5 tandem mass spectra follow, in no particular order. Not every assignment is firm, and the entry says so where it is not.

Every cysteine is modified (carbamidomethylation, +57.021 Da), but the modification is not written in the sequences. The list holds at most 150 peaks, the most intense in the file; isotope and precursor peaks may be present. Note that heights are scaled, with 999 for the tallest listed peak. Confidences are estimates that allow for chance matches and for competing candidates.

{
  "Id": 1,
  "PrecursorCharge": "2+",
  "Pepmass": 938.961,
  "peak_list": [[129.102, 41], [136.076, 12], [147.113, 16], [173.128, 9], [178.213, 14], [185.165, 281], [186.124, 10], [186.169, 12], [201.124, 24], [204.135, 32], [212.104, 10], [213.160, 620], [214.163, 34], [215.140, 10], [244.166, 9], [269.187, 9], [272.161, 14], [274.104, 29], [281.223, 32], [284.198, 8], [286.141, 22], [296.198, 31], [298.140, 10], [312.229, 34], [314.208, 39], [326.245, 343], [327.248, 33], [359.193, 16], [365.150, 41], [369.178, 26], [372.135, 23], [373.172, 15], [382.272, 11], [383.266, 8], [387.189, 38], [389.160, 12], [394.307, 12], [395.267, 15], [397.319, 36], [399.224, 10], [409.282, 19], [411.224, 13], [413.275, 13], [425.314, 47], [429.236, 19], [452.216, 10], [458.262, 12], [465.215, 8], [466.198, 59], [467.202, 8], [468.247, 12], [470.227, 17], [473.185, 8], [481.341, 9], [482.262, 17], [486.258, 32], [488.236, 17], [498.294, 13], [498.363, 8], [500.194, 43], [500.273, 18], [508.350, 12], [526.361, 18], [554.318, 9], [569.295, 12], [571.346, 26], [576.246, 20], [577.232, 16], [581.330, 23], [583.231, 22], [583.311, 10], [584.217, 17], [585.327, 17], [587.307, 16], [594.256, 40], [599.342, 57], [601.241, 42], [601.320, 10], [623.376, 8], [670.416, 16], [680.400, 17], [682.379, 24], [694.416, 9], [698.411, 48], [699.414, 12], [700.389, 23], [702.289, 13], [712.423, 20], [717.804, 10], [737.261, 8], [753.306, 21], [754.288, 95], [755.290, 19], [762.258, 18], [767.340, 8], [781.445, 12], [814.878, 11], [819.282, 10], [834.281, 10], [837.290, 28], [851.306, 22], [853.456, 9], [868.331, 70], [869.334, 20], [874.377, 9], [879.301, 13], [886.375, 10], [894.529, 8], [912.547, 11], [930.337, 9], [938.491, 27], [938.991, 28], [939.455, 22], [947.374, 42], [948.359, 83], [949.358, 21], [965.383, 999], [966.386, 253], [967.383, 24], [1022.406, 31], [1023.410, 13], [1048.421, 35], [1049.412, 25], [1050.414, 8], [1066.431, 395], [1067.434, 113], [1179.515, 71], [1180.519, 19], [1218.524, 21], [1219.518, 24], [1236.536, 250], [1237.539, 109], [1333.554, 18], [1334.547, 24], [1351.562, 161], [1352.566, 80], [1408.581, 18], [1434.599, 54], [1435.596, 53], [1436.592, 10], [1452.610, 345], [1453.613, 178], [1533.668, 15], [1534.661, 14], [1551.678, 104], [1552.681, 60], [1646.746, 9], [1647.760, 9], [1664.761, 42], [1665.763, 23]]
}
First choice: IVLVTDGLTPNCQ(+0.98)TCGK, high
Molecular formula: C78H133N21O28S2
Intensity explained: 84%
Backbone bonds with an ion: 14 of 16
Measured neutral mass: 1875.907 Da
Fragment assignments: 129.102 is y1-H2O; 147.113 is y1; 173.128 is internal-VT-CO; 185.165 is a2; 186.124 is y2-H2O; 186.169 is a2 13C; 201.124 is internal-VT; 204.135 is y2; 212.104 is internal-PN; 213.160 is b2; 214.163 is b2 13C; 215.140 is internal-LT; 272.161 is internal-GLT; 274.104 is internal-TDG; 286.141 is internal-DGL; 296.198 is internal-LVT-H2O; 312.229 is internal-VLV; 314.208 is internal-LVT; 326.245 is b3; 327.248 is b3 13C; 372.135 is internal-PNC; 373.172 is internal-VTDG; 387.189 is internal-TDGL; 397.319 is a4; 413.275 is internal-VLVT; 425.314 is b4; 429.236 is internal-LVTD; 465.215 is y4; 473.185 is internal-TPNC; 498.363 is a5; 508.350 is b5-H2O; 526.361 is b5; 576.246 is y5-H2O; 577.232 is y5-NH3; 594.256 is y5; 623.376 is b6-H2O; 670.416 is a7; 680.400 is b7-H2O; 698.411 is b7; 699.414 is b7 13C; 717.804 is y13-H2O^2+; 737.261 is y6-NH3; 754.288 is y6; 755.290 is y6 13C; 762.258 is internal-PNCQ(+0.98)TC; 767.340 is y14-H2O^2+; 851.306 is y7-NH3; 868.331 is y7; 869.334 is y7 13C; 894.529 is b9-H2O; 912.547 is b9; 947.374 is y8-H2O; 948.359 is y8-NH3; 949.358 is y8-NH3 13C; 965.383 is y8; 966.386 is y8 13C; 967.383 is y8 13C2; 1048.421 is y9-H2O; 1049.412 is y9-NH3; 1050.414 is y9-NH3 13C; 1066.431 is y9; 1067.434 is y9 13C; 1179.515 is y10; 1180.519 is y10 13C; 1218.524 is y11-H2O; 1219.518 is y11-NH3; 1236.536 is y11; 1237.539 is y11 13C; 1333.554 is y12-H2O; 1334.547 is y12-NH3; 1351.562 is y12; 1352.566 is y12 13C; 1434.599 is y13-H2O; 1435.596 is y13-H2O 13C; 1436.592 is y13-H2O 13C2; 1452.610 is y13; 1453.613 is y13 13C; 1533.668 is y14-H2O; 1534.661 is y14-H2O 13C; 1551.678 is y14; 1552.681 is y14 13C; 1646.746 is y15-H2O; 1647.760 is y15-H2O 13C; 1664.761 is y15; 1665.763 is y15 13C

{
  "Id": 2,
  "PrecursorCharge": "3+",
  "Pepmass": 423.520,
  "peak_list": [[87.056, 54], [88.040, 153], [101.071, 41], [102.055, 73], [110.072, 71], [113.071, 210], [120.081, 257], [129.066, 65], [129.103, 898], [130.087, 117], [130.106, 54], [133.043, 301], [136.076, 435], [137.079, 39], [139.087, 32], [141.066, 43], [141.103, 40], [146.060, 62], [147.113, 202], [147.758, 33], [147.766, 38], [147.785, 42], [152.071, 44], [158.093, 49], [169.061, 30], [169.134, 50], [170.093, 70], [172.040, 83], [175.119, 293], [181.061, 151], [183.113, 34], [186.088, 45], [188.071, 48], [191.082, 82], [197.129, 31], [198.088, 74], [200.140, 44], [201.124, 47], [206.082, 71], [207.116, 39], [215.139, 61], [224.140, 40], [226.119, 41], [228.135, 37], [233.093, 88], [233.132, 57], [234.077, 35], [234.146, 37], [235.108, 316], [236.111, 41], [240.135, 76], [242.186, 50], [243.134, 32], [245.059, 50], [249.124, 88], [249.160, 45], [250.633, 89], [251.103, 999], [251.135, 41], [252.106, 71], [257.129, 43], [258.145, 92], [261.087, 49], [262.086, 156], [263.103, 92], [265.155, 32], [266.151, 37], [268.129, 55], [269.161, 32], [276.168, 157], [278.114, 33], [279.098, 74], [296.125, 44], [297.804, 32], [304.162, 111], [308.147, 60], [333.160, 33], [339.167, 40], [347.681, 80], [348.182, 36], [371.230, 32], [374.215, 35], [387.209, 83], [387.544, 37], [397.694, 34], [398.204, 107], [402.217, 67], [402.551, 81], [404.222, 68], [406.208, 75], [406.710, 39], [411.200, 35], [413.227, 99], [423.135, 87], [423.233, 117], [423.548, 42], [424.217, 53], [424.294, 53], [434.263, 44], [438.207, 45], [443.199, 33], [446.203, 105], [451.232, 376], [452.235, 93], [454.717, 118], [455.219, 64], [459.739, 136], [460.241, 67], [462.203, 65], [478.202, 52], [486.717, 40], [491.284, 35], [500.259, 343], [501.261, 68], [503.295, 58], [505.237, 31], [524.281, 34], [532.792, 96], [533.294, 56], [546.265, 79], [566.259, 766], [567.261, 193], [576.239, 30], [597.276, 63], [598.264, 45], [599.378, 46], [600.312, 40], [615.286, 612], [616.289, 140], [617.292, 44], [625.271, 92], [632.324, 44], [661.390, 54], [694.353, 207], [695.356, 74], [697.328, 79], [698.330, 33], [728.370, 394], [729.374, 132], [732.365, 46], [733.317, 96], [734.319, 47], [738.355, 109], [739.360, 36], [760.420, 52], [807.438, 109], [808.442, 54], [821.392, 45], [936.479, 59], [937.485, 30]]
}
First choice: DYNM(+15.99)IDSHTR with an M+1 precursor, high
Molecular formula: C51H78N16O20S
Intensity explained: 32%
Backbone bonds with an ion: 8 of 9
Measured neutral mass: 1267.538 Da (M+1 peak)
Fragment assignments: 87.056 is imm(N); 88.040 is a1; 110.072 is imm(H); 136.076 is imm(Y); 137.079 is imm(Y) 13C; 158.093 is y1-NH3; 175.119 is y1; 207.116 is y3^2+; 250.633 is y4^2+; 251.103 is a2; 251.135 is y4^2+ 13C; 252.106 is a2 13C; 261.087 is b2-H2O; 276.168 is y2; 279.098 is b2; 308.147 is y5^2+; 406.208 is y7-CH4SO^2+; 406.710 is y7-CH4SO^2+ 13C; 413.227 is y3; 438.207 is y7^2+; 486.717 is y8-NH3^2+; 500.259 is y4; 501.261 is y4 13C; 597.276 is y5-H2O; 598.264 is y5-NH3; 615.286 is y5; 616.289 is y5 13C; 617.292 is y5 13C2; 728.370 is y6; 729.374 is y6 13C

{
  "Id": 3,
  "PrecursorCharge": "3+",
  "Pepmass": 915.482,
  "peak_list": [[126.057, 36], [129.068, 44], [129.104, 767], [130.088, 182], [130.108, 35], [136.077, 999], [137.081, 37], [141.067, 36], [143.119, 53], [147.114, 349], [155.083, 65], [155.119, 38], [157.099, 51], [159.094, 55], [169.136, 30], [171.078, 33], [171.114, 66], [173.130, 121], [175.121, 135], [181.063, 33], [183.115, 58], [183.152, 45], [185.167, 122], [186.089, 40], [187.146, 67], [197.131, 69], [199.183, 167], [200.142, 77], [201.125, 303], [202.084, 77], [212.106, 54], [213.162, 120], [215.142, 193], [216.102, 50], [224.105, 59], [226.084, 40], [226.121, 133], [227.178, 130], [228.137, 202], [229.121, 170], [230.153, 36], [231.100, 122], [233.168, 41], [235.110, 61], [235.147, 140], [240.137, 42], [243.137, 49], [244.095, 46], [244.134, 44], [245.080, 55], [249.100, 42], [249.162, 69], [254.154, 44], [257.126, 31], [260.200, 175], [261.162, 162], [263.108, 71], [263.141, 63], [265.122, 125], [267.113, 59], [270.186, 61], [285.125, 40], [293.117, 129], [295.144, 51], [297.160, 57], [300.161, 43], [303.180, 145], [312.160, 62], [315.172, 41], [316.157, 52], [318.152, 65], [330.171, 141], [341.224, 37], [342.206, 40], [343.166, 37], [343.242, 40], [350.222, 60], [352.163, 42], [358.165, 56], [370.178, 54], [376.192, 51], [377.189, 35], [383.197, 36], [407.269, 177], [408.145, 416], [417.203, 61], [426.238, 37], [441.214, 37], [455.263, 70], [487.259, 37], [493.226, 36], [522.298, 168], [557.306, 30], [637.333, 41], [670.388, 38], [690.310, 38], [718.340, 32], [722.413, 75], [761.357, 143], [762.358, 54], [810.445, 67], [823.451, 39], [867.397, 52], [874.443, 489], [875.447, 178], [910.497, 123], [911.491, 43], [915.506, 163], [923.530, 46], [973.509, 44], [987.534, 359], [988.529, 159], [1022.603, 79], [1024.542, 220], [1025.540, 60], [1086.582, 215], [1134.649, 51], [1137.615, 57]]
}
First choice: M(+15.99)GLKEDALLVYEDLINSTSLDFLK with an M+1 precursor, high
Molecular formula: C123H199N27O41S
Intensity explained: 50%
Backbone bonds with an ion: 12 of 23
Measured neutral mass: 2743.424 Da (M+1 peak)
Fragment assignments: 129.104 is y1-H2O; 130.088 is y1-NH3; 130.108 is y1-H2O 13C; 136.077 is imm(Y); 137.081 is imm(Y) 13C; 141.067 is b2-CH4SO; 147.114 is y1; 254.154 is b3-CH4SO; 260.200 is y2; 297.160 is internal-INS-H2O; 300.161 is internal-DAL; 315.172 is internal-INS; 316.157 is internal-SLD; 318.152 is b3; 341.224 is internal-LIN; 342.206 is internal-DLI; 358.165 is internal-EDL; 376.192 is internal-LDF; 407.269 is y3; 408.145 is internal-YED; 417.203 is internal-TSLD; 522.298 is y4; 722.413 is y6; 761.357 is b7; 762.358 is b7 13C; 810.445 is b8-CH4SO; 874.443 is b8; 875.447 is b8 13C; 910.497 is y8; 911.491 is y8 13C; 923.530 is b9-CH4SO; 987.534 is b9; 988.529 is b9 13C; 1022.603 is b10-CH4SO; 1024.542 is y9; 1025.540 is y9 13C; 1137.615 is y10

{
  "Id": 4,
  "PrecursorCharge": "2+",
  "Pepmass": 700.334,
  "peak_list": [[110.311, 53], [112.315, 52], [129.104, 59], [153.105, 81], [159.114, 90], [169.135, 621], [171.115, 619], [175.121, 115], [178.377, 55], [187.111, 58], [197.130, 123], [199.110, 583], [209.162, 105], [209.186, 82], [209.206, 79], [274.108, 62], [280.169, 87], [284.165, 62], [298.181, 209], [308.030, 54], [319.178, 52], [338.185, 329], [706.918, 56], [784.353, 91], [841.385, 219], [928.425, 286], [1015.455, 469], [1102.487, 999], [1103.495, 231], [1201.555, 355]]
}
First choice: none found
Measured neutral mass: 1398.653 Da

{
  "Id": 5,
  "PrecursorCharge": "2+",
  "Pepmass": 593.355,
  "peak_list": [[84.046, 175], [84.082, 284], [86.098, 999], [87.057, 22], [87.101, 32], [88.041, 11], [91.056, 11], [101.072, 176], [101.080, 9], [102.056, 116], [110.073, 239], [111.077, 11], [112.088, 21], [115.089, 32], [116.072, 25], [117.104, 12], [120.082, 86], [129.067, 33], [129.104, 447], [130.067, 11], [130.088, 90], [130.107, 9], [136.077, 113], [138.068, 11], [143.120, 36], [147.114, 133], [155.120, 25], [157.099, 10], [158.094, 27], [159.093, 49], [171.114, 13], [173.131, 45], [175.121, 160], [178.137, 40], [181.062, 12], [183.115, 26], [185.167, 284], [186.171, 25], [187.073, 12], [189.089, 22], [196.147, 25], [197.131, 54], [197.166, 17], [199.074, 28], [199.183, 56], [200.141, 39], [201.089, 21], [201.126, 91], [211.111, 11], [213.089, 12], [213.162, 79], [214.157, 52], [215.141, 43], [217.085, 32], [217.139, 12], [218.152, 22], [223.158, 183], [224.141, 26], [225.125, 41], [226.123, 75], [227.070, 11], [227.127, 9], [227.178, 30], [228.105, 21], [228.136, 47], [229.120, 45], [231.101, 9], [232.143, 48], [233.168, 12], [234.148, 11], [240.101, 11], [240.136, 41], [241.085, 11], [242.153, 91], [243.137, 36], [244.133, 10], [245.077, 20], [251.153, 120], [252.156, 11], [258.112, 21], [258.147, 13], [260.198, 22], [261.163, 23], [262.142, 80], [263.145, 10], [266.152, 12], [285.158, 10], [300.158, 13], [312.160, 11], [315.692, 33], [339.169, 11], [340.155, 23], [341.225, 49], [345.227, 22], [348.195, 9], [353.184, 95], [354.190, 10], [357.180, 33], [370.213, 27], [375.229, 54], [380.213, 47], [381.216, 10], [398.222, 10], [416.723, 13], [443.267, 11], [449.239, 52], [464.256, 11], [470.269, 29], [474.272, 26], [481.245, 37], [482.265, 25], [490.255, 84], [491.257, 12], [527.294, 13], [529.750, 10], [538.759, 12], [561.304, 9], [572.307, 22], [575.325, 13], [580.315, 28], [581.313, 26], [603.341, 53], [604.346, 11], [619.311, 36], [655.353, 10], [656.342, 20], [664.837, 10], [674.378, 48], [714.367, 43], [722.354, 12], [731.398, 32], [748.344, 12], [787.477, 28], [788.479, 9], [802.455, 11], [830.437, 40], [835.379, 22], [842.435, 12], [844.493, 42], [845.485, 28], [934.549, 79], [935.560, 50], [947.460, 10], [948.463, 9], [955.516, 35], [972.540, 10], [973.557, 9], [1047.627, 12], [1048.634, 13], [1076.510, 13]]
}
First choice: (+42.01)-LSRIAIDISR, high
Molecular formula: C51H92N16O16
Intensity explained: 26%
Backbone bonds with an ion: 8 of 9
Measured neutral mass: 1184.695 Da
Fragment assignments: 86.098 is imm(L/I); 87.101 is imm(L/I) 13C; 88.041 is imm(D); 112.088 is imm(R-NH3); 158.094 is y1-NH3; 175.121 is y1; 215.141 is a2; 225.125 is b2-H2O; 243.137 is b2; 244.133 is y2-H2O; 262.142 is y2; 263.145 is y2 13C; 300.158 is internal-AID; 341.225 is internal-RIA; 375.229 is y3; 490.255 is y4; 491.257 is y4 13C; 603.341 is y5; 604.346 is y5 13C; 656.342 is y6-H2O; 674.378 is y6; 787.477 is y7; 788.479 is y7 13C

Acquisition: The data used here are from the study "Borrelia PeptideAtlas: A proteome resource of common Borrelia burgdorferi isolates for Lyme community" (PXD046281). Species of origin: Borreliella burgdorferi. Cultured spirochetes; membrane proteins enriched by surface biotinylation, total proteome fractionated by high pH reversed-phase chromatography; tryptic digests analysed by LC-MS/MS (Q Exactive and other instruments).